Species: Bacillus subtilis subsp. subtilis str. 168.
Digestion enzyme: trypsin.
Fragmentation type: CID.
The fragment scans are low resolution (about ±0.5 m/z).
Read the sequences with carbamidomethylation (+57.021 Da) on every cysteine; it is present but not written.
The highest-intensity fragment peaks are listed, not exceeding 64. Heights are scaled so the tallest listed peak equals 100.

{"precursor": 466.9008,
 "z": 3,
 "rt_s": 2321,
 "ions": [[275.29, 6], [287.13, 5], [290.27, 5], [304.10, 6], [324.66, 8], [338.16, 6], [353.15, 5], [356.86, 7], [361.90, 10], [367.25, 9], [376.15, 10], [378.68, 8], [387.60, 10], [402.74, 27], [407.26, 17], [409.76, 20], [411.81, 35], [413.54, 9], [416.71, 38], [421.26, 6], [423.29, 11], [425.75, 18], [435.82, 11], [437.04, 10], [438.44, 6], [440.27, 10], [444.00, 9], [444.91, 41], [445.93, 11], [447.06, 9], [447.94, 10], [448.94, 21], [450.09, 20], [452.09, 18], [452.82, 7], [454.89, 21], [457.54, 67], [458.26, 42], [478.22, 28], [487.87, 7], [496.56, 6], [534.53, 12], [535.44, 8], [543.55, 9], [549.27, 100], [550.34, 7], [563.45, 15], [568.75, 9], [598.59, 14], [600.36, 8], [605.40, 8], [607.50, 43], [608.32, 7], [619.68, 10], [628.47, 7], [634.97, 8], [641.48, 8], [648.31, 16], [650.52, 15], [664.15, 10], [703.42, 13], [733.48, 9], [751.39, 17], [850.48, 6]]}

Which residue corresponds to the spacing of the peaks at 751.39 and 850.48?
Observed 99.09, residue mass 99.07, matched to valine (V).

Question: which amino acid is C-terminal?
Lysine (K)

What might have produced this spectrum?
VYRGMGSVAAMEK
Confidence in the match: firm, 99%

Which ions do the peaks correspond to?
407.26 y3 | 478.22 y4 | 549.27 y5 | 275.29 y5 2+ | 648.31 y6 | 324.66 y6 2+ | 568.75 y11 2+ | 650.52 y12 2+ | 607.50 b5 | 304.10 b5 2+ | 751.39 b7 | 376.15 b7 2+ | 850.48 b8 | 425.75 b8 2+ | 458.26 b4-H2O | 416.71 b8-H2O 2+ | 487.87 b10-H2O 2+ | 550.34 y5 iso1 | 608.32 b5 iso1

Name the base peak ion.
The annotation at m/z 549.27 is y5, which stands for the last 5 residues (AAMEK), charge 1+.

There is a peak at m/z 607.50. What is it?
For m/z 607.50, the assignment is b5: the first 5 residues (VYRGM), charge 1+.

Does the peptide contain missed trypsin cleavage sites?
After R3; 1 in total.